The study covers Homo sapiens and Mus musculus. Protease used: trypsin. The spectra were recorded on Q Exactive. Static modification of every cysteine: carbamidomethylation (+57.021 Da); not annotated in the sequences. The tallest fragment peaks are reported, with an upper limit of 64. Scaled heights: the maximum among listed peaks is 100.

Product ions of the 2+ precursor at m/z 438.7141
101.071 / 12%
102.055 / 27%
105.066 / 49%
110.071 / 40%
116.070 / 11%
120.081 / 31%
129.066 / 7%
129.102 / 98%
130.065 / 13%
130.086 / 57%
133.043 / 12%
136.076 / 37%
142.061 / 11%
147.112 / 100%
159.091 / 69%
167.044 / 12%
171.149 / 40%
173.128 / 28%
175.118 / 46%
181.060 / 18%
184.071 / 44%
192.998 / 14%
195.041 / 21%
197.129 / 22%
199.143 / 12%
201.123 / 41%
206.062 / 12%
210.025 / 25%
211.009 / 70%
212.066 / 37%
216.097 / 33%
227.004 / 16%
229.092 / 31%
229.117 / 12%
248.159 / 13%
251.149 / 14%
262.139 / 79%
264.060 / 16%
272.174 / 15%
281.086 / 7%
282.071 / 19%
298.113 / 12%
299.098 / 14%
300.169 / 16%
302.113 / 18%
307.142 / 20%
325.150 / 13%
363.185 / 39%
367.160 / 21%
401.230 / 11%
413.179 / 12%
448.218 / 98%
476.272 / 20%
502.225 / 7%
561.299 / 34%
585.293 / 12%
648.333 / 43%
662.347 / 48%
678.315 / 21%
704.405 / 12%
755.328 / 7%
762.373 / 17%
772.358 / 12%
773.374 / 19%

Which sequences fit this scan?
NNSLWDK [very strong, 99%]

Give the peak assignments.
147.112 y(1); 448.218 y(3); 129.102 y(1)-H2O; 262.139 y(2); 159.091 Imm-W; 130.086 y(1)-NH3; 648.333 y(5); 212.066 b(2)-NH3; 561.299 y(4); 229.092 b(2); 762.373 y(6); 299.098 b(3)-NH3; 298.113 b(3)-H2O; 502.225 SLWD internal

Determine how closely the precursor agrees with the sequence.
From the calculated m/z, 438.7141, an error of -0.1 ppm follows.

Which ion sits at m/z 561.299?
That peak, m/z 561.299, is y(4): the last 4 residues (LWDK), charge 1+.

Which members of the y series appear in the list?
y1, y2, y3, y4, y5 and y6.

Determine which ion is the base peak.
Assignment for m/z 147.112: y(1), i.e. the last residue (K), charge 1+.